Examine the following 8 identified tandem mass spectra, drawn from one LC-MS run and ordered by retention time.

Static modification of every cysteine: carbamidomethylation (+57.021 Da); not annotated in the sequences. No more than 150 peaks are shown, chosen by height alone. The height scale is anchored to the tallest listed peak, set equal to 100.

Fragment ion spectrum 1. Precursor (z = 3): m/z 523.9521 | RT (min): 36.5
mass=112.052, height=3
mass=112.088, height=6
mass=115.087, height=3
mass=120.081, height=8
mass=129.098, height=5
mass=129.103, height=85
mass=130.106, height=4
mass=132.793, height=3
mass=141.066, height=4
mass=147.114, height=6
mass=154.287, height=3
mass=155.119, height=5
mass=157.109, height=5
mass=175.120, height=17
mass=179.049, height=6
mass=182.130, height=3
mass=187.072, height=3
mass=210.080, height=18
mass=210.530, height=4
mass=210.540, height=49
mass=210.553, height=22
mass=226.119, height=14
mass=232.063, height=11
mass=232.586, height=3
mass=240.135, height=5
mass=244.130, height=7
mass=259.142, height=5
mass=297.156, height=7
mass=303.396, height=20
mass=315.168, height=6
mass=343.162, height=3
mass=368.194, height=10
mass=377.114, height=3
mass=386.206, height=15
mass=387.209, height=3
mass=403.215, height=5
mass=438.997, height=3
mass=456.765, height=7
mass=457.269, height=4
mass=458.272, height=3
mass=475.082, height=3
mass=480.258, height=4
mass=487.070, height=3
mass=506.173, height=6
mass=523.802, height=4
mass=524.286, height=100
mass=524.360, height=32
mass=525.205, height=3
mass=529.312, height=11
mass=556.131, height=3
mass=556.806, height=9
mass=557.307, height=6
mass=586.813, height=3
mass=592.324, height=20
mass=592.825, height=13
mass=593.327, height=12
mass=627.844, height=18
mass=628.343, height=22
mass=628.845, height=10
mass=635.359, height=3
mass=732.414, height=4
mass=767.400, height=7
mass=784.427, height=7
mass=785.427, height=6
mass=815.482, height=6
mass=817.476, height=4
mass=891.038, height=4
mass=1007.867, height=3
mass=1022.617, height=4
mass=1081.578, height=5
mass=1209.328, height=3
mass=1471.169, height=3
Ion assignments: y_1 = 175.120; y_3 = 403.215; y_7 = 784.427; y_8 2+ = 456.765; y_10 2+ = 556.806; y_11 2+ = 592.324; y_12 2+ = 627.844; b_2 = 187.072; b_3 = 315.168; b_4 = 386.206; y_1-H2O = 157.109; b_3-H2O = 297.156; b_4-H2O = 368.194; int. PAG = 226.119; int. AAAE = 343.162; immonium R-NH3 = 112.088; b_4 13C = 387.209; y_8 2+ 13C = 457.269; y_10 2+ 13C = 557.307; y_11 2+ 13C = 592.825; y_11 2+ 13C2 = 593.327; y_12 2+ 13C = 628.343; y_12 2+ 13C2 = 628.845; y_7 13C = 785.427
Matches:
- ADKAAAEKPAGRPMR selected as M+1 - very high, 99%

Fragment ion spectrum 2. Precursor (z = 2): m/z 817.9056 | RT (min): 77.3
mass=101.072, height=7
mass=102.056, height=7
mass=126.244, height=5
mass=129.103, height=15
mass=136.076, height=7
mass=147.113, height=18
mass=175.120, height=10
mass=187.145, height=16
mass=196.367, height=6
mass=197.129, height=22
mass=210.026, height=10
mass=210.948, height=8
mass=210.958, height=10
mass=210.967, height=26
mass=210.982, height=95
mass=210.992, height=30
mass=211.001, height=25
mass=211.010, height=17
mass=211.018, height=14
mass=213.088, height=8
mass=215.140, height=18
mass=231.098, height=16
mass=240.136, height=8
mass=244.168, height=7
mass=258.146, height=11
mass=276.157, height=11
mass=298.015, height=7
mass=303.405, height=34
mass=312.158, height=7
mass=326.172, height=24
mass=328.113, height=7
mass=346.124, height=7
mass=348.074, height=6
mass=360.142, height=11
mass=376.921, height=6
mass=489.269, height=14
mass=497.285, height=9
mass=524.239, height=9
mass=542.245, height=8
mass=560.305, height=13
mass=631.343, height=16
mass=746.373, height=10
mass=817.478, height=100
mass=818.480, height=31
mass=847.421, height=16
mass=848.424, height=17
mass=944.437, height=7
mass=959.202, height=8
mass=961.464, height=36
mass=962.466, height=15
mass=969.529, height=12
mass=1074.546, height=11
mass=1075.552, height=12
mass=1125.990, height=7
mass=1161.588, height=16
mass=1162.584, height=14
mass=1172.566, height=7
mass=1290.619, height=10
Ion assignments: y_1 = 147.113; y_2 = 276.157; y_4 = 489.269; y_5 = 560.305; y_6 = 631.343; y_7 = 746.373; y_8 = 847.421; y_9 = 961.464; y_10 = 1074.546; y_11 = 1161.588; y_12 = 1290.619; b_2 = 215.140; y_1-H2O = 129.103; y_2-H2O = 258.146; y_9-NH3 = 944.437; b_2-H2O = 197.129; b_3-H2O = 326.172; b_5-H2O = 542.245; a_2 = 187.145; int. EES-H2O = 328.113; int. EES = 346.124; int. TEE = 360.142; immonium E = 102.056; y_8 13C = 848.424; y_9 13C = 962.466; y_10 13C = 1075.552; y_11 13C = 1162.584
Matches:
- LTEESLNTDAANVEK selected as M+1 - very high, 99%

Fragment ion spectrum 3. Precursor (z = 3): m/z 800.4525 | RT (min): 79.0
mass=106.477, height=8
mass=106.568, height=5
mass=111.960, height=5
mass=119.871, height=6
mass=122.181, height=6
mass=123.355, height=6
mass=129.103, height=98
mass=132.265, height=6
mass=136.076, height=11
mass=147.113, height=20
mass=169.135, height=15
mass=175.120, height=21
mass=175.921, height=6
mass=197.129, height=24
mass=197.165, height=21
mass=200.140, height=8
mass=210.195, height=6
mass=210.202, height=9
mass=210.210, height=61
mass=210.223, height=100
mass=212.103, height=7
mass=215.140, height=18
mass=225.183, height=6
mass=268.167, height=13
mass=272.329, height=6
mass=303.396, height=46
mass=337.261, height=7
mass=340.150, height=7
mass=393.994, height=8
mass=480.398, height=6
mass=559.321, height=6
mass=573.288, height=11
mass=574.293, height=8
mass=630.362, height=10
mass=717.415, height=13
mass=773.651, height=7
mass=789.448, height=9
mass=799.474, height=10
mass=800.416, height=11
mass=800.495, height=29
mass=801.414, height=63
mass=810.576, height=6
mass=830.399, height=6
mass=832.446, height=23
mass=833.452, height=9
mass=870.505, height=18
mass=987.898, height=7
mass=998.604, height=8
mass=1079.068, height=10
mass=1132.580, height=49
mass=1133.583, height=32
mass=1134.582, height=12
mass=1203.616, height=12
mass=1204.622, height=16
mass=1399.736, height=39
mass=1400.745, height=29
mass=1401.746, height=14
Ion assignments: y_1 = 175.120; y_5 = 559.321; y_6 = 630.362; y_10 = 1132.580; y_11 = 1203.616; y_13 = 1399.736; b_9 = 870.505; b_10 = 998.604; b_3-H2O = 337.261; b_3-H2O 2+ = 169.135; int. PVA = 268.167; immonium Y = 136.076; y_10 13C = 1133.583; y_10 13C2 = 1134.582; y_11 13C = 1204.622; y_13 13C = 1400.745; y_13 13C2 = 1401.746
Matches:
- KLISTANAAKPVAPYNQAVVADR selected as M+2 - high, 90%

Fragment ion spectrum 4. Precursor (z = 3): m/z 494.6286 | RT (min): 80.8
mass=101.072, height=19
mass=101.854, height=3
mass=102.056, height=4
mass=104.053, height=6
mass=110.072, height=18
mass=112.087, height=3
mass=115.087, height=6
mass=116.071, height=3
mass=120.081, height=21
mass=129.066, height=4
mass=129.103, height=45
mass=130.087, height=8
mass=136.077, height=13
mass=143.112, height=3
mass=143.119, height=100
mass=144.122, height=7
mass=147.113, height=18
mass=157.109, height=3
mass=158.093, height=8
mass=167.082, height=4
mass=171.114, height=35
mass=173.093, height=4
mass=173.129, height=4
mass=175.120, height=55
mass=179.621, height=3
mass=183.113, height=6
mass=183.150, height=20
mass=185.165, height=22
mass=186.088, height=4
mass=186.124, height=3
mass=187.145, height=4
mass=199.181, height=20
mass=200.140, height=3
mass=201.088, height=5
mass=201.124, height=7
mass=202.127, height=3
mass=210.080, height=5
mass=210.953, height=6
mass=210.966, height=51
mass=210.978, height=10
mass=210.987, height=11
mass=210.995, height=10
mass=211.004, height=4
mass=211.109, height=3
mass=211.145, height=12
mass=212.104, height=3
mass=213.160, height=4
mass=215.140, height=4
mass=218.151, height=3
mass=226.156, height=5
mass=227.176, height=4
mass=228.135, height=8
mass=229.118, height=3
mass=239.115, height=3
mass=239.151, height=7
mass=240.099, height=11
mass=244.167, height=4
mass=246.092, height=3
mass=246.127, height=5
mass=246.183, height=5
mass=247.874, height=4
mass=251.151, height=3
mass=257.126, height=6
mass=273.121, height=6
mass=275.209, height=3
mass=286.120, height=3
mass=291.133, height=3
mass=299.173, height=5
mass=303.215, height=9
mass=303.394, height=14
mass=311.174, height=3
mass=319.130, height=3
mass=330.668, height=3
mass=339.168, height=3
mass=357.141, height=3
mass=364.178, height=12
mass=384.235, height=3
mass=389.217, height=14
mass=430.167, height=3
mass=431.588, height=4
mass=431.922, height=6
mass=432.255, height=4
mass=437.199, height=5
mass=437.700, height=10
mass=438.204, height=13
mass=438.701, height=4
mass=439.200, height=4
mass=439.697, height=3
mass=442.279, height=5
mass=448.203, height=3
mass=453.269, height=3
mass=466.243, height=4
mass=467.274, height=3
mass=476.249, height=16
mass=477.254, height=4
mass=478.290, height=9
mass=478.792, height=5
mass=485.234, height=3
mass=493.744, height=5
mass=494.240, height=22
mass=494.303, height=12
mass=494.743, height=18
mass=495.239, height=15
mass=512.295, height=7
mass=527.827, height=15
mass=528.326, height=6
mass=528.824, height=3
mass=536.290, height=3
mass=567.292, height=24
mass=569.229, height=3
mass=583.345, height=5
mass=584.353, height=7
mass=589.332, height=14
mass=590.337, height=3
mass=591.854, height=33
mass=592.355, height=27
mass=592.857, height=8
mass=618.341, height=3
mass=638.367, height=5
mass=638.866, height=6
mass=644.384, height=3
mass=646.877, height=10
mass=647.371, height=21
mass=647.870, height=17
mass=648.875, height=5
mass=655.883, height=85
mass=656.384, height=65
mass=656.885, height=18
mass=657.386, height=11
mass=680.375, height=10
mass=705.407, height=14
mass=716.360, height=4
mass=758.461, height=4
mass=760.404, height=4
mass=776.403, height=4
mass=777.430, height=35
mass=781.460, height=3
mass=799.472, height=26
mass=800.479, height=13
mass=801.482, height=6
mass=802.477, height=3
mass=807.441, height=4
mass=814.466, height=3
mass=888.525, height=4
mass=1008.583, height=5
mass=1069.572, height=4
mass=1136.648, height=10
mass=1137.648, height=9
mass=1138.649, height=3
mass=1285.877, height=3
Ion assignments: y_1 = 175.120; y_3 = 389.217; y_4 = 476.249; y_5 = 589.332; y_7 = 799.472; y_8 2+ = 478.290; y_9 2+ = 527.827; y_10 2+ = 591.854; y_11 2+ = 655.883; b_2 = 171.114; b_3 = 299.173; y_1-H2O = 157.109; y_1-NH3 = 158.093; y_2-NH3 = 273.121; y_7-H2O = 781.460; y_10-NH3 2+ = 583.345; y_11-H2O 2+ = 646.877; y_11-NH3 2+ = 647.371; a_2 = 143.119; int. LS-CO = 173.129; int. LS-H2O = 183.113; int. PI-CO = 183.150; int. IL-CO = 199.181; int. VQ-CO = 200.140; int. LS = 201.124; int. PI = 211.145; int. IL = 227.176; int. VQ = 228.135; int. QQ = 257.126; int. QVR = 384.235; int. QQVR = 512.295; immonium Q = 101.072; immonium R-NH3 = 112.087; a_2 13C = 144.122; int. LS 13C = 202.127; y_4 13C = 477.254; y_8 2+ 13C = 478.792; y_9 2+ 13C = 528.326; y_9 2+ 13C2 = 528.824; y_5 13C = 590.337; y_10 2+ 13C = 592.355; y_10 2+ 13C2 = 592.857; y_11-NH3 2+ 13C = 647.870; y_11 2+ 13C = 656.384; y_11 2+ 13C2 = 656.885; y_11 2+ 13C3 = 657.386; y_7 13C = 800.479; y_7 13C2 = 801.482
Matches:
- AVQQVRPILSVDR selected as M+1 - very high, 99%

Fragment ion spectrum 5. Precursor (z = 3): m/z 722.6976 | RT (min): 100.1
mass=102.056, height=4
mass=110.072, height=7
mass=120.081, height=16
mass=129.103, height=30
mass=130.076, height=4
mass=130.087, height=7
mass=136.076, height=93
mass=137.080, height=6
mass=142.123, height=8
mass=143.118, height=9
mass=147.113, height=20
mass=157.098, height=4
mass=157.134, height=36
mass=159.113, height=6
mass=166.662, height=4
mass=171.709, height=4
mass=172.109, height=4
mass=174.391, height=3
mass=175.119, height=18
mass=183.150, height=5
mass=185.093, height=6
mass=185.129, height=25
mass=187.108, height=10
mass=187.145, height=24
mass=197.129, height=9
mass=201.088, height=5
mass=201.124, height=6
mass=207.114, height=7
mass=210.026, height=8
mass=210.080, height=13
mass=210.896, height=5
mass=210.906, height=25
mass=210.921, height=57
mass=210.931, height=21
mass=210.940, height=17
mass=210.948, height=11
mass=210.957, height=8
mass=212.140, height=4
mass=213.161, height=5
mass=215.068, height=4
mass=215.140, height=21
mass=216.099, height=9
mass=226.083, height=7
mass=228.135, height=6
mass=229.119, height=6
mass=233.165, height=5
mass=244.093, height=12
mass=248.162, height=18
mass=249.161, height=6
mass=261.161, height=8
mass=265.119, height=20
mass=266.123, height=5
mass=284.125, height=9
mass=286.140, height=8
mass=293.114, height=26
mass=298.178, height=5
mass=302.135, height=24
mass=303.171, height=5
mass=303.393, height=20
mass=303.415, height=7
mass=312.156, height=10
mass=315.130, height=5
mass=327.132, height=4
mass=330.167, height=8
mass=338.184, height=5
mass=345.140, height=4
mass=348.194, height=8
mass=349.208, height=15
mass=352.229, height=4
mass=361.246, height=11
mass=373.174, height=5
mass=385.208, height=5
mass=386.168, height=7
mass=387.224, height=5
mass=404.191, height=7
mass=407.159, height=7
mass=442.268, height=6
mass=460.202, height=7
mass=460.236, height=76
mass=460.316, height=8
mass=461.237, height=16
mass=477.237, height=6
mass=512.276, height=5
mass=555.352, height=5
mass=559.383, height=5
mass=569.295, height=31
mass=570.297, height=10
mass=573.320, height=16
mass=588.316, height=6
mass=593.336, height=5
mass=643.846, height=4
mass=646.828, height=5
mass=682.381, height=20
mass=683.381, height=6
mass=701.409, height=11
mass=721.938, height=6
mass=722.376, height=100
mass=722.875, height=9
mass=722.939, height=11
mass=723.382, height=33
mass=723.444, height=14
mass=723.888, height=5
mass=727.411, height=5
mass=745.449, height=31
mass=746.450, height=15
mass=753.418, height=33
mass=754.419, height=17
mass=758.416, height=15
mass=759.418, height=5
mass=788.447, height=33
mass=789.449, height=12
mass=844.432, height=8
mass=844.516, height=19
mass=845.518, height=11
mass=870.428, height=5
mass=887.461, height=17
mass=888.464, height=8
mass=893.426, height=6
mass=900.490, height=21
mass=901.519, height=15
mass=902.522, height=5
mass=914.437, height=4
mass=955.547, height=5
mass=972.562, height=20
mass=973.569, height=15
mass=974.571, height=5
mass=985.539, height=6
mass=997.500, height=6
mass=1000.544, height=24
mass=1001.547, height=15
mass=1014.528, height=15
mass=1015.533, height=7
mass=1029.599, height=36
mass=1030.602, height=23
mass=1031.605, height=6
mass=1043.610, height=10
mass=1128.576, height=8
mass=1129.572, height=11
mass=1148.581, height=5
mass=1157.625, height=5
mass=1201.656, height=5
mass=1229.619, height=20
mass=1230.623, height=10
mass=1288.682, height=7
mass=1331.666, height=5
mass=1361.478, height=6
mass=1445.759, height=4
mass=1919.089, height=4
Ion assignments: y_1 = 175.119; y_4 = 460.236; y_5 = 573.320; y_6 = 701.409; y_7 = 788.447; y_9 = 972.562; y_10 = 1043.610; y_12 2+ = 643.846; y_16 2+ = 844.432; b_2 = 185.129; b_3 = 348.194; b_4 = 477.237; y_8-H2O 2+ = 442.268; y_9-NH3 = 955.547; a_2 = 157.134; int. ANE = 315.130; int. EAAL = 385.208; int. ANEA = 386.168; int. YEN = 407.159; immonium E = 102.056; immonium Y = 136.076; immonium Y 13C = 137.080; y_4 13C = 461.237; y_7 13C = 789.449; y_9 13C = 973.569; y_9 13C2 = 974.571
Matches:
- ALYENESANEAALSKIPMGR selected as M+2 - high, 90%

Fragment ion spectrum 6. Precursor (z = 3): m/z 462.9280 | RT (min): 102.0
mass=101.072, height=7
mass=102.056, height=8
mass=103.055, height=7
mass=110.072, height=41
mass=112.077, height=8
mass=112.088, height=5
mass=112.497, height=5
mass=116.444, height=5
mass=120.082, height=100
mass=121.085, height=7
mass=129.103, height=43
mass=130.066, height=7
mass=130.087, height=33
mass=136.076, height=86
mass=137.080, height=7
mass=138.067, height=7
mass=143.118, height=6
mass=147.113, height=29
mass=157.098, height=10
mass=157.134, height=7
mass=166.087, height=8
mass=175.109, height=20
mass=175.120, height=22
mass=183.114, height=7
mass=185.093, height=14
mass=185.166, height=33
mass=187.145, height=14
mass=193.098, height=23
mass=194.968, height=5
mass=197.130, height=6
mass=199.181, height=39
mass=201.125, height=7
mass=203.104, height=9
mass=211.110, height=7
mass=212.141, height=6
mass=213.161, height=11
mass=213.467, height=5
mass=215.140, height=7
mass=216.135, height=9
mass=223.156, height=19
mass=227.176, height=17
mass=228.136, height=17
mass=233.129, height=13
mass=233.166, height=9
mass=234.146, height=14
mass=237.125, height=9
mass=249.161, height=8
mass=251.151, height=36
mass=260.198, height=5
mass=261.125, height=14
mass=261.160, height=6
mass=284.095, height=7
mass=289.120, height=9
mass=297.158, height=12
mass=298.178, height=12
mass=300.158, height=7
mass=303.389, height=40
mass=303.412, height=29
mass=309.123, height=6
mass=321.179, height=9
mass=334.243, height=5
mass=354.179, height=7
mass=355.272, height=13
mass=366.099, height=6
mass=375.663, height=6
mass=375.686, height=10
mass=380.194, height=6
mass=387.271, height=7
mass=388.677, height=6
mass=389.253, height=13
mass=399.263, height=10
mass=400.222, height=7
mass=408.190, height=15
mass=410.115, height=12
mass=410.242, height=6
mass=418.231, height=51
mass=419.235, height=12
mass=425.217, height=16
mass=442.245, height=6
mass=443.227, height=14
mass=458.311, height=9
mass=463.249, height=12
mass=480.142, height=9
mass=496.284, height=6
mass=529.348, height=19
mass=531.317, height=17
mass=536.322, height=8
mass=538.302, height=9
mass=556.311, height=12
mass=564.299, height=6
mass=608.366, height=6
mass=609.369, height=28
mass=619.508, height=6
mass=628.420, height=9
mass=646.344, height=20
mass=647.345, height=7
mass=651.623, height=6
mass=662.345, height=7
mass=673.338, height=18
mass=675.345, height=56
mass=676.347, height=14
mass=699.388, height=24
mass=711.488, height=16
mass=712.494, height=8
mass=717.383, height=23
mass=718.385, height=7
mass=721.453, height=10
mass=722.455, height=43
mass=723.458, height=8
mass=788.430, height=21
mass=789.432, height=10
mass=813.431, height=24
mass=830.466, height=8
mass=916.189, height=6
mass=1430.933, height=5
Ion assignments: y_1 = 147.113; y_2 = 234.146; y_3 = 321.179; y_4 = 418.231; y_5 = 531.317; y_6 = 646.344; y_7 = 717.383; y_8 = 830.466; b_5 = 443.227; b_6 = 556.311; y_1-H2O = 129.103; y_1-NH3 = 130.087; y_2-H2O = 216.135; y_4-H2O = 400.222; b_5-H2O = 425.217; b_6-H2O = 538.302; a_1 = 101.072; y_4 13C = 419.235; y_6 13C = 647.345; y_7 13C = 718.385
Matches:
- QGASVILADLPSSK selected as M+1 - very high, 99%

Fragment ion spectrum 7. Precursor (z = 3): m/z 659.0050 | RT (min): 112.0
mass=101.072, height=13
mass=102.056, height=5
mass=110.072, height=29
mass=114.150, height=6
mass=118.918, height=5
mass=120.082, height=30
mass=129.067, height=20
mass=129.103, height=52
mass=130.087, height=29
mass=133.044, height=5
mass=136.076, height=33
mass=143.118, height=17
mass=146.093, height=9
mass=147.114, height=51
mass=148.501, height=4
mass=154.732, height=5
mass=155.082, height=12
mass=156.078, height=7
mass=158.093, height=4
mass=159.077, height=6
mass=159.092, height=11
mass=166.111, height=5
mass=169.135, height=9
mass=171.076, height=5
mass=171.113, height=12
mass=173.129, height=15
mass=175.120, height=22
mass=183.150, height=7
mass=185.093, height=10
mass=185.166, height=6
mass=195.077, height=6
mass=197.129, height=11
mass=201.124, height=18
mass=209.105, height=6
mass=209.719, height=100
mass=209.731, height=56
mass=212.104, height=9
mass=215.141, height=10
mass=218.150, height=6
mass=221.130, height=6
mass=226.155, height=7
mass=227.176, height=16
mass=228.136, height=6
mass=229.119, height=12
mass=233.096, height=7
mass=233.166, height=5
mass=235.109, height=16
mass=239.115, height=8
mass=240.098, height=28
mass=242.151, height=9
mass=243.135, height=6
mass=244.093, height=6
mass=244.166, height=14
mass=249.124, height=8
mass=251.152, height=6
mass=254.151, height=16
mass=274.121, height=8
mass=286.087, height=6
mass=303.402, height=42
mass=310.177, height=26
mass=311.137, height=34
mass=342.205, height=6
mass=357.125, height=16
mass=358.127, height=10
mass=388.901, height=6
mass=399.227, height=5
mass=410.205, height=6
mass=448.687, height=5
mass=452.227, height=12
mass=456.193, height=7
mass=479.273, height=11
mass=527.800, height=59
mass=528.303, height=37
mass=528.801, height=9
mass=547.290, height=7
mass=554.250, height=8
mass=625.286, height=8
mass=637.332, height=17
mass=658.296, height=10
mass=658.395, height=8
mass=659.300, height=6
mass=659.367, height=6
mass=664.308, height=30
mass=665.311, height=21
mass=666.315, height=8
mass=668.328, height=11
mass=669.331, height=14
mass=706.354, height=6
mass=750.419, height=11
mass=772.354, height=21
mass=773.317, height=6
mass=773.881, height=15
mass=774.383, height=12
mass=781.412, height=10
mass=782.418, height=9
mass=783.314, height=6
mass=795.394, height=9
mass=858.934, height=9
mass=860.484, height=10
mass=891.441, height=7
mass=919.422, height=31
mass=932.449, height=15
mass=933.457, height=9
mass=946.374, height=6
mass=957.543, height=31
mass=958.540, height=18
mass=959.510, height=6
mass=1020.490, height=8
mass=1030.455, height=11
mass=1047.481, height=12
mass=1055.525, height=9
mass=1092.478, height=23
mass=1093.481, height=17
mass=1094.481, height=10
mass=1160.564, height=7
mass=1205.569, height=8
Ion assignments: y_1 = 147.114; y_2 = 310.177; y_6 = 795.394; y_7 = 932.449; y_8 = 1092.478; y_9 = 1205.569; y_12 2+ = 773.881; y_14 2+ = 858.934; y_1-H2O = 129.103; y_1-NH3 = 130.087; b_2-H2O = 239.115; b_2-NH3 = 240.098; b_3-NH3 = 311.137; b_4-NH3 = 410.205; b_6-H2O = 637.332; b_7-H2O = 750.419; a_1 = 101.072; int. IDL = 342.205; int. AVID = 399.227; immonium E = 102.056; immonium H = 110.072; immonium C(cam) = 133.044; immonium Y = 136.076; y_12 2+ 13C = 774.383; y_7 13C = 933.457; y_8 13C = 1093.481; y_8 13C2 = 1094.481
Matches:
- QQAVIDLICHEQEVYK selected as M+2 - very high, 99%

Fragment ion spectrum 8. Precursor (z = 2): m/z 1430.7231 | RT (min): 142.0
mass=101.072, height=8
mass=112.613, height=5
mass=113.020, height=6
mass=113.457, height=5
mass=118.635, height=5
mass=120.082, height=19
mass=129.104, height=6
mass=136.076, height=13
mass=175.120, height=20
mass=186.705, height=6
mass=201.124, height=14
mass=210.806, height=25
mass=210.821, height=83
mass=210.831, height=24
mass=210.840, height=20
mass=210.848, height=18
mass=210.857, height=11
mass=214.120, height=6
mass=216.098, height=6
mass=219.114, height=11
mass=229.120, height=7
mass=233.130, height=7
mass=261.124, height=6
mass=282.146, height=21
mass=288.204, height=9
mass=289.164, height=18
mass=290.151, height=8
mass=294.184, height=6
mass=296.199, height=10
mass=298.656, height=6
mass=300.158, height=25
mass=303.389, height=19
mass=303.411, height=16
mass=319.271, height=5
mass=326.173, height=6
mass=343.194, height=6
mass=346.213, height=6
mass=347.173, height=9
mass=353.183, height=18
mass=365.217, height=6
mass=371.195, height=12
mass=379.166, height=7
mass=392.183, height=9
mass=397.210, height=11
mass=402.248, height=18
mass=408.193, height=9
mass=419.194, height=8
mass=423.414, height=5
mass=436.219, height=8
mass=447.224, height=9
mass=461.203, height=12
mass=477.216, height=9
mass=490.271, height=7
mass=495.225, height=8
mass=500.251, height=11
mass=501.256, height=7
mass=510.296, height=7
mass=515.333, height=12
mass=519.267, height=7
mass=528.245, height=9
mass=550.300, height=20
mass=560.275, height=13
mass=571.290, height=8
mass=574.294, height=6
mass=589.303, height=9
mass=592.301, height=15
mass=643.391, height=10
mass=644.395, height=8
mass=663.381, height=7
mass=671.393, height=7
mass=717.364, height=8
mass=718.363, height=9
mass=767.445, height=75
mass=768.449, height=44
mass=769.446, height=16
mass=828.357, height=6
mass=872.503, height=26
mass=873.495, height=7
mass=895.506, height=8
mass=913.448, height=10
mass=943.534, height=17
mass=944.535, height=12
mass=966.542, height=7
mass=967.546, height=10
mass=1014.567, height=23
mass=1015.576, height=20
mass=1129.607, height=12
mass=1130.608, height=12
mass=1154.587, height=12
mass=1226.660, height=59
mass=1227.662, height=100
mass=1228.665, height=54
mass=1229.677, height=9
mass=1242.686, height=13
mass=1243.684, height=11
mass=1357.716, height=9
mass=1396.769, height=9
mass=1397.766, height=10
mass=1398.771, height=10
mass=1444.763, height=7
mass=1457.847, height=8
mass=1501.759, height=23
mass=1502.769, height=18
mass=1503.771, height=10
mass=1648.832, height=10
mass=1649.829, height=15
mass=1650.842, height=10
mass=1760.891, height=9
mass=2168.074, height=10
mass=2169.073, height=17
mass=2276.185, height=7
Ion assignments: y_1 = 175.120; y_2 = 288.204; y_7 = 767.445; y_8 = 895.506; y_9 = 966.542; y_10 = 1129.607; y_11 = 1226.660; y_13 = 1396.769; b_2 = 201.124; b_5 = 592.301; b_3-H2O = 296.199; b_5-H2O = 574.294; int. EGI-H2O = 282.146; int. PPV = 294.184; int. EGI = 300.158; int. LYD = 392.183; int. EGIP = 397.210; int. PYF = 408.193; int. FEGI = 447.224; int. PYFS = 495.225; immonium Q = 101.072; immonium F = 120.082; immonium Y = 136.076; y_7 13C = 768.449; y_7 13C2 = 769.446; y_9 13C = 967.546; y_10 13C = 1130.608; y_11 13C = 1227.662; y_11 13C2 = 1228.665; y_11 13C3 = 1229.677; y_13 13C = 1397.766; y_13 13C2 = 1398.771
Matches:
- LSLYDVPYFSFEGIPYAQPPVGELR selected as M+3 - high, 90%

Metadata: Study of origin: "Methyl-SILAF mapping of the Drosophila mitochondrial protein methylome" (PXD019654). Sampled organism(s): Drosophila melanogaster. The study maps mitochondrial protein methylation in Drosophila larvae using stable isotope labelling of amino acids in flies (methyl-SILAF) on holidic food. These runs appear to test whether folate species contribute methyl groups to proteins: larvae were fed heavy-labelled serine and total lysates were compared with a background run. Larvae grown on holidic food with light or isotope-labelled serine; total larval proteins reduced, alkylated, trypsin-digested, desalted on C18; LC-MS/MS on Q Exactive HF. Protease: trypsin. The spectra were recorded with HCD fragmentation.